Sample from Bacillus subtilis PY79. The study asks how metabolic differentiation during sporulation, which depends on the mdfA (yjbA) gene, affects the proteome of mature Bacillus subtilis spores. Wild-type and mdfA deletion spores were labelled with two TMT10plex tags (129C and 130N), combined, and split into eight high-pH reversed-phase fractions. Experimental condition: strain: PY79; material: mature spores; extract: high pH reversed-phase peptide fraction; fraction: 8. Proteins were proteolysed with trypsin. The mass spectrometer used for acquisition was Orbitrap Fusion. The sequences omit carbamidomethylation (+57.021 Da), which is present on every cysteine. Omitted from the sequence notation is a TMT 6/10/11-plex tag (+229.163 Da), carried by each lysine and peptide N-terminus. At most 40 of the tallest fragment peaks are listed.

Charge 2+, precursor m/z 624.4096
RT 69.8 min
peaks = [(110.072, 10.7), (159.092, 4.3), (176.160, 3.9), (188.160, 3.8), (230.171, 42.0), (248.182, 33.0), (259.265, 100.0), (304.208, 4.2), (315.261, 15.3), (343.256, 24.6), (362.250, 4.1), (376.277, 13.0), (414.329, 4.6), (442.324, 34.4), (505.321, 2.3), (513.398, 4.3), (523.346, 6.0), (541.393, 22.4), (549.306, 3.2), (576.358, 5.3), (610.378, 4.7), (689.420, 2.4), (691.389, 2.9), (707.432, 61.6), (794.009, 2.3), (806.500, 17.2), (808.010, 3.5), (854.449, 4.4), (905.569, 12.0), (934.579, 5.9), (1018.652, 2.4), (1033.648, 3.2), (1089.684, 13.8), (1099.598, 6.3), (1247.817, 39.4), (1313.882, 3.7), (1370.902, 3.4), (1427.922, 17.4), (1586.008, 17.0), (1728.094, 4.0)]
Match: IVVPSFK [confident, 99%]
Modifications: only the fixed ones | Formula: C55[13C]8H104N10[15N]2O13 | Calculated mass: 1246.8055 Da | Matched intensity: 53% | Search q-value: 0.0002 | Species: Bacillus subtilis | Precursor neutral mass: 1246.805 Da | Residues whose order the peaks leave open: none
Labelled peaks:
376.28	y1
523.35	y2
610.38	y3
707.43	y4
806.50	y5
905.57	y6
343.26	b1
442.32	b2
541.39	b3
689.42	y4-18
315.26	a1
414.33	a2
513.40	a3
1247.82	prec
230.17	intact tag